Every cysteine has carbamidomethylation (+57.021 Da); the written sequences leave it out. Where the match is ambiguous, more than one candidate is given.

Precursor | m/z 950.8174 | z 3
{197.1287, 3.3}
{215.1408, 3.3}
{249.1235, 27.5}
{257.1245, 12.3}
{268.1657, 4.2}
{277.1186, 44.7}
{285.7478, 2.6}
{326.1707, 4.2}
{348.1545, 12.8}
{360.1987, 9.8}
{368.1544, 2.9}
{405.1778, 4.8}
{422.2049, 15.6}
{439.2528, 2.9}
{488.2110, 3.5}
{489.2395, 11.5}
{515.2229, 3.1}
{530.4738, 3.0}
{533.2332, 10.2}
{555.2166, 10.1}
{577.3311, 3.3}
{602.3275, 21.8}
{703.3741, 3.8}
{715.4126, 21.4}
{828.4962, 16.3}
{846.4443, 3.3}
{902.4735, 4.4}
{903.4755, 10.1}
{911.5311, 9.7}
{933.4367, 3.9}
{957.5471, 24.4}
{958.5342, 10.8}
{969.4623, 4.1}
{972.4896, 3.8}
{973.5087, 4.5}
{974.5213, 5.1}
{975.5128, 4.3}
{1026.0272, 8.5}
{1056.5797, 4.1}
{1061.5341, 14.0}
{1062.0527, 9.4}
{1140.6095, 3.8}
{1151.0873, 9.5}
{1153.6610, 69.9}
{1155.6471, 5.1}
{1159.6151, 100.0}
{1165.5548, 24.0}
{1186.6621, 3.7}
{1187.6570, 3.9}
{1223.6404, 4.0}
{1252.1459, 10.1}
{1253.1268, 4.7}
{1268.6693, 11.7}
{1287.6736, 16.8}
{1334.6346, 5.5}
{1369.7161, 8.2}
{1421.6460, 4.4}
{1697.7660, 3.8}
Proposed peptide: FEAGQPVALNGVEFTDPVELLLEANR with a sodium ion in place of a proton (+21.982 Da) (unlocalised) (90%)
Protein match: Argininosuccinate synthase (argG, A0AAQ0JMH3)
Measured neutral mass: 2849.430 Da
Annotated peaks:
y21²⁺: 1159.6151
y10: 1153.6610
b2: 277.1186
a2: 249.1235
y8: 957.5471
y5: 602.3275
y6: 715.4126
y24²⁺: 1287.6736
y7: 828.4962
y19²⁺: 1061.5341
b3: 348.1545
int AGQ: 257.1245
y11: 1268.6693
y4: 489.2395
b5: 533.2332
y23²⁺: 1252.1459
y3: 360.1987
y21-NH3²⁺: 1151.0873
y18²⁺: 1026.0272
y12: 1369.7161
b13: 1334.6346
b4: 405.1778
int PVE: 326.1707
int PVA: 268.1657
y22²⁺: 1223.6404
b16: 1697.7660
y10²⁺: 577.3311
int PV: 197.1287
b5-H2O: 515.2229
int PVEL: 439.2528

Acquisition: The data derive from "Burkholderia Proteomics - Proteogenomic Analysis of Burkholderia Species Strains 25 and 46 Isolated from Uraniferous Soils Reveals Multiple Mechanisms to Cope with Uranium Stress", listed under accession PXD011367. Sample origin: Burkholderia sp. H5.7(2011). Recorded for this sample: strain: SRS-46; genome: SAMN08567954; material: cells; treatment: untreated (no uranium); dose: 0 µM uranium; time: 1 day; medium: 4 M medium with 0.04% yeast extract. Peptides were produced with trypsin as the protease. Instrument for these spectra: Q Exactive.